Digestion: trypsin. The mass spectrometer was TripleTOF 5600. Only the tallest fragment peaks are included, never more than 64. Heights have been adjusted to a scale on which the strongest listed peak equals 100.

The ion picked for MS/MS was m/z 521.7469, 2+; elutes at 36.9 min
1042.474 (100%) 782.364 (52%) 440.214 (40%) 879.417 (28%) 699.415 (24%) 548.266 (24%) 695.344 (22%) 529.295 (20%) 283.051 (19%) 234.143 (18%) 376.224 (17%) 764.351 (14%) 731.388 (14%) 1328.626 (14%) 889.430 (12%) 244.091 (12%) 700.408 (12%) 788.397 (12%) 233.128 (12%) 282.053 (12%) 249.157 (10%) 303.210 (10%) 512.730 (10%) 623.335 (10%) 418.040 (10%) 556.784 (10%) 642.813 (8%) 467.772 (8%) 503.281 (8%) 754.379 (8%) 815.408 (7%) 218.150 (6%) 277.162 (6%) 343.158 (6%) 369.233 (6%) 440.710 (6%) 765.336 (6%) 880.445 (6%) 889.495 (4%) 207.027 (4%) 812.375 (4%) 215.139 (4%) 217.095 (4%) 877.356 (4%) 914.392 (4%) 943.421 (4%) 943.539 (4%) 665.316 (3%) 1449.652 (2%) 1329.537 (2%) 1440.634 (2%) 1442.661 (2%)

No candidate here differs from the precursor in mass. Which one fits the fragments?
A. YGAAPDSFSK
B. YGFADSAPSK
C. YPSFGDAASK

C, namely YPSFGDAASK.

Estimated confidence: firm
Peak identities: 233.128 = a2 | 234.143 = y2 | 244.091 = internal-GDA | 376.224 = y4 | 440.214 = y9^2+ | 512.730 = prec-H2O^2+ | 548.266 = y6 | 695.344 = y7 | 764.351 = y8-H2O | 765.336 = y8-NH3 | 782.364 = y8 | 879.417 = y9